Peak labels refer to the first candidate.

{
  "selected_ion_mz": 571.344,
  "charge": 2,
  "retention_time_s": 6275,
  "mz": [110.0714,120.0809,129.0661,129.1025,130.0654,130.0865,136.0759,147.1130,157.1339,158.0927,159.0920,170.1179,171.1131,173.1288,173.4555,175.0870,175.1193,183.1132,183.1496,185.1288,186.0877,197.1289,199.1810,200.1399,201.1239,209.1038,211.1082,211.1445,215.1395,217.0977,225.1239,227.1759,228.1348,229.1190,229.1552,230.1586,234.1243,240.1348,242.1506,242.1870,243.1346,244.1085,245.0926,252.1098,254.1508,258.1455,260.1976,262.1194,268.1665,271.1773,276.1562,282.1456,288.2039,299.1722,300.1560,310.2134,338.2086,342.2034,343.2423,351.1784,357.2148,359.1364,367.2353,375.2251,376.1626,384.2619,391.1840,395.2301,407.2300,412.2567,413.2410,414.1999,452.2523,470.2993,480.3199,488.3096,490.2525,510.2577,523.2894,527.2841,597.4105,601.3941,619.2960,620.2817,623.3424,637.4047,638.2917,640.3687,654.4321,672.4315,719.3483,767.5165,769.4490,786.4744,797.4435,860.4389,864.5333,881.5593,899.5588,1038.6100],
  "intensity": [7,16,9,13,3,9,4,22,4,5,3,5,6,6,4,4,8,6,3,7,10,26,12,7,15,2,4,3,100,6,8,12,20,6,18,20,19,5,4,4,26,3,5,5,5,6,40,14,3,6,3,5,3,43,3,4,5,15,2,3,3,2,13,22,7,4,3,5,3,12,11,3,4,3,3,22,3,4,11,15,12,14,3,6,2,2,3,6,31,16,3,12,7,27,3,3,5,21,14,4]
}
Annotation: y1 = 147.1130 | y2 = 260.1976 | y3 = 375.2251 | y4 = 488.3096 | y5 = 601.3941 | y6 = 672.4315 | y7 = 786.4744 | y8 = 899.5588 | b2 = 243.1346 | y1-H2O = 129.1025 | y1-NH3 = 130.0865 | y2-H2O = 242.1870 | y3-H2O = 357.2148 | y4-H2O = 470.2993 | y7-NH3 = 769.4490 | b2-H2O = 225.1239 | b3-H2O = 338.2086 | b4-H2O = 452.2523 | b5-H2O = 523.2894 | a2 = 215.1395 | internal INA = 299.1722 | internal LLD = 342.2034 | internal IINA = 412.2567 | internal ALLD = 413.2410
Candidate peptides:
#1 EIINALLDIK - 0.99
Modifications: none; Calculated mass: 1140.6754 Da; Intensity explained: 45%; Bond coverage: 8 of 9; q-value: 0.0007; From protein: Orotate phosphoribosyltransferase (pyrE, P58856); Residues: 11-20; Species: Fusobacterium nucleatum; Neutral mass: 1140.673 Da; Stretches of unproven order: E1-I2

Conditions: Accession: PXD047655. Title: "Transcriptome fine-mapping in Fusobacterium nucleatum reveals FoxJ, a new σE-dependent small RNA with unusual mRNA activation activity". Biological source: Fusobacterium nucleatum subsp. nucleatum ATCC 23726. Experimental condition: strain: ATCC 23726; material: cells; genome: NZ_CP028109.1. Proteolytic enzyme: trypsin. Acquisition: HCD on Orbitrap Fusion.